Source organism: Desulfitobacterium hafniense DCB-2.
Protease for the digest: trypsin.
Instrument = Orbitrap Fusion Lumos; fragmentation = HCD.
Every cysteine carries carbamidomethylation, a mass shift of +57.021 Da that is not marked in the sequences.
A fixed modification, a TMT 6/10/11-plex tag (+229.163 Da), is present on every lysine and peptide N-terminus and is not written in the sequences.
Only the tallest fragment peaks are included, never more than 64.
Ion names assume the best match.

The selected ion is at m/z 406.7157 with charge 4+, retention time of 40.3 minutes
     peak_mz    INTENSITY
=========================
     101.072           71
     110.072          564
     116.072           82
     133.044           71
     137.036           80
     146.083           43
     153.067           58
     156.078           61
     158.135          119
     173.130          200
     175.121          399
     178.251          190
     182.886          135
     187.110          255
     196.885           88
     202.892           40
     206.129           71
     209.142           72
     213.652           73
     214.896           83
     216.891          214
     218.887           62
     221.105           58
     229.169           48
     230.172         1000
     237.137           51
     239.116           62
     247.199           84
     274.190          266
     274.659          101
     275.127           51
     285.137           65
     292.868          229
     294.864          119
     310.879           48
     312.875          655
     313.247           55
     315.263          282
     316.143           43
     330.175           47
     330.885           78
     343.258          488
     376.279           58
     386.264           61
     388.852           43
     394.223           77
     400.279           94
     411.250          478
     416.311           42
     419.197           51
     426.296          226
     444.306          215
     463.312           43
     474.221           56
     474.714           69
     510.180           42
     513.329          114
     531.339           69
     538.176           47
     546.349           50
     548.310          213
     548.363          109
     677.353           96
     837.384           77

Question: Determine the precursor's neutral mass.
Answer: 1622.834 Da, which is the difference m/z − 1.00728 multiplied by 4.

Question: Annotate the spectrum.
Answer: 175.121: y_1 +R, 274.190: y_2 +V, 411.250: y_3 +H, 206.129: y_3²⁺, 548.310: y_4 +H, 274.659: y_4²⁺, 677.353: y_5 +E, 837.384: y_6 +C, 419.197: y_6²⁺, 343.258: b_1 +I, 444.306: b_2 +T, 531.339: b_3 +S, 394.223: y_3-NH3, 330.175: y_5-H2O²⁺, 474.221: y_7-H2O²⁺, 474.714: y_7-NH3²⁺, 426.296: b_2-H2O, 513.329: b_3-H2O, 315.263: a_1, 416.311: a_2, 209.142: internal HV-CO, 237.137: internal HV, 275.127: internal HH, 101.072: Imm-Q, 110.072: Imm-H, 133.044: Imm-C(cam), 230.172: intact tag

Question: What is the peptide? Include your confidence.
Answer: ITSQQCEHHVR
Conf.: almost certain, 99%

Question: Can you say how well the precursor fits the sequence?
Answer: Computed m/z 406.7110, giving +11.5 ppm error.

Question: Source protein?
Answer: Serine protease (Dhaf_3307, B8G2H5), residues 98 to 108.

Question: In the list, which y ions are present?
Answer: y1, y2, y3, y4, y5 and y6.

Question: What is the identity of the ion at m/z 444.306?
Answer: The peak at m/z 444.306 is b_2: the first 2 residues (IT), charge 1+.